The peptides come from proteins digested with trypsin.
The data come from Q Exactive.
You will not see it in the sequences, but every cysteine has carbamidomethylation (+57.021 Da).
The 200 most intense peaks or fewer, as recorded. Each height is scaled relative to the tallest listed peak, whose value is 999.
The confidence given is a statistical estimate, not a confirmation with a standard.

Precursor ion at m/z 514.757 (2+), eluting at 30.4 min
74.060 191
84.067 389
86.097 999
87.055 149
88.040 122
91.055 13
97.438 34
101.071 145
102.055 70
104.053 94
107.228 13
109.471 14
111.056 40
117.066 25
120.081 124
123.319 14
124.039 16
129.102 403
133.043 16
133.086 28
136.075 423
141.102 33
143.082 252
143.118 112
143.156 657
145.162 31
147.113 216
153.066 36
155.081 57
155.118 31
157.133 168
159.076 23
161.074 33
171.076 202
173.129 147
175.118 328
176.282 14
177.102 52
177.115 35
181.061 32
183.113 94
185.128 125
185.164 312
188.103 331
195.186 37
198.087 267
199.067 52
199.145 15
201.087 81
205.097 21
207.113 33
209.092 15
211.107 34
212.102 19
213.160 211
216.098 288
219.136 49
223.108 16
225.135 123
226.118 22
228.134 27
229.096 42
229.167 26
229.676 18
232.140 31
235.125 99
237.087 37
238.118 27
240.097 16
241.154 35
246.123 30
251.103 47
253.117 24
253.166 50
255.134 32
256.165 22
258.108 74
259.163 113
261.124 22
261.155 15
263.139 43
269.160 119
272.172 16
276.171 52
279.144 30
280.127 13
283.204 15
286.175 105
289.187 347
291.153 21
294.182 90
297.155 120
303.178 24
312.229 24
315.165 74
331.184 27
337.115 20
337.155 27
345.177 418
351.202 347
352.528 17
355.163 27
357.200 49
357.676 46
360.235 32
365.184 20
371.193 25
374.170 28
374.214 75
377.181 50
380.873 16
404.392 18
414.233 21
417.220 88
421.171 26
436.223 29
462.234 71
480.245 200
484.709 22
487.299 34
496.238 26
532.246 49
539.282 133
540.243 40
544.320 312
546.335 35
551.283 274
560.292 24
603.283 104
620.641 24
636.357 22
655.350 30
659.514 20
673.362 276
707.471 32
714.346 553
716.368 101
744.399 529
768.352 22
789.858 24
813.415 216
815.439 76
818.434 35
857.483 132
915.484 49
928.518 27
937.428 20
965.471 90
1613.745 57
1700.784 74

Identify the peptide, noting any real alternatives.
NTVYAEGFK
Posterior probability: 99%

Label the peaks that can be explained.
714.35,y6
136.08,immonium Y
129.10,y1-H2O
351.20,y3
188.10,a2
216.10,b2
551.28,y5
198.09,b2-H2O
147.11,y1
813.42,y7
480.25,y4
74.06,immonium T
87.06,a1
120.08,immonium F
297.16,b3-H2O
294.18,y2
258.11,AEG internal
315.17,b3
462.23,y4-H2O
102.06,immonium E
276.17,y2-H2O
357.68,y6++
421.17,YAEG internal
240.10,AEG-H2O internal
Another precursor seems to contribute: VIVLADQNR/2 at m/z 514.30, with y1 175.12, b2 213.16, b3 312.23, y3 417.22, y4 532.25, y5 603.28, y6 716.37, y7 815.44, y8 928.52